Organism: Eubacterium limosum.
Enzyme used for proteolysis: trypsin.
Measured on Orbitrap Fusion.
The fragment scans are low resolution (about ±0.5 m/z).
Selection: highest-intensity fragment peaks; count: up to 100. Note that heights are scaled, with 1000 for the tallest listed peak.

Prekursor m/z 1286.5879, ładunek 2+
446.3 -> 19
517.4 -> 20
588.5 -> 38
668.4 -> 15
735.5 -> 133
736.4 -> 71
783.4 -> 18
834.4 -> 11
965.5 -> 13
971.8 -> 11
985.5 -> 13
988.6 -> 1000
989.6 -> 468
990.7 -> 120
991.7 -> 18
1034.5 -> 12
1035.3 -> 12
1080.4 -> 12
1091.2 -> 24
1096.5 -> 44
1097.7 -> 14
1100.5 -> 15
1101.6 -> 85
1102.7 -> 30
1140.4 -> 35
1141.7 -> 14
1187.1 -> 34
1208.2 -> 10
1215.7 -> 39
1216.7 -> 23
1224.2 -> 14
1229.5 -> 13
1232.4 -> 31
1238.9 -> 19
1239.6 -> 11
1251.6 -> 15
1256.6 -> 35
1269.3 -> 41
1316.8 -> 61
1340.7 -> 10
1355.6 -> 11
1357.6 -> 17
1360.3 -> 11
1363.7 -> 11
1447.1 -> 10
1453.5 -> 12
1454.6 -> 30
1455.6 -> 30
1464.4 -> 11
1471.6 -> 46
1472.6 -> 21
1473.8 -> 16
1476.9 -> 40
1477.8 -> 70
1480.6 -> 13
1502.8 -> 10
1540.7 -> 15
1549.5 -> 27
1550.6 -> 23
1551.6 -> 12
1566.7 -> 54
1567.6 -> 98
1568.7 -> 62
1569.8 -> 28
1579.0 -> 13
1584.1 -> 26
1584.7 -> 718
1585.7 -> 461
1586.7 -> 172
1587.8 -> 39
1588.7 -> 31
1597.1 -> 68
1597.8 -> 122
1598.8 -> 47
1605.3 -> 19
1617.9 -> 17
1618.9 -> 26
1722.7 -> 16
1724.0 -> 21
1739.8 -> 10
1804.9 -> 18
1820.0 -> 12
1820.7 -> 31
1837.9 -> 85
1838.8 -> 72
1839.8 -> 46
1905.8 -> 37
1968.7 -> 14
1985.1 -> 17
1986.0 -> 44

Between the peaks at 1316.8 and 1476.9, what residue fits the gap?
The separation is 160.1, consistent with cysteine (C) with carbamidomethylation at residue mass 160.0.

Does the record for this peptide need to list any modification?
Yes. Modification entry: carbamidomethylation on C10.

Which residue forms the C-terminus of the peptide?
Arginine, written R.

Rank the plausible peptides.
DYLITDEDMC[Carbamidomethyl]TNIPGVFAAGDVR [0.99]

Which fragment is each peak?
446.3 -> y4, 517.4 -> y5, 735.5 -> y7, 988.6 -> y10, 1101.6 -> y11, 1215.7 -> y12, 1316.8 -> y13, 1476.9 -> y14, 1091.2 -> y20++, 1096.5 -> b9, 1256.6 -> b10, 1471.6 -> b12, 1584.7 -> b13, 1837.9 -> b16, 1454.6 -> b12-NH3, 1566.7 -> b13-H2O, 1567.6 -> b13-NH3, 1820.7 -> b16-NH3, 736.4 -> y7 13C, 989.6 -> y10 13C, 1097.7 -> b9 13C, 1102.7 -> y11 13C, 1216.7 -> y12 13C, 1455.6 -> b12-NH3 13C, 1472.6 -> b12 13C, 1568.7 -> b13-NH3 13C, 1585.7 -> b13 13C, 1838.8 -> b16 13C

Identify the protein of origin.
Thioredoxin reductase (trxB_3, A0A6N3BGQ9), residues 254 to 276; it is shared, with other genes numbering 1.

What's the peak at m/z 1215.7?
Identity of m/z 1215.7: y12 - the last 12 residues (NIPGVFAAGDVR), charge 1+.

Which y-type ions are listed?
y4, y5, y7, y10, y11, y12, y13, y14 and y20.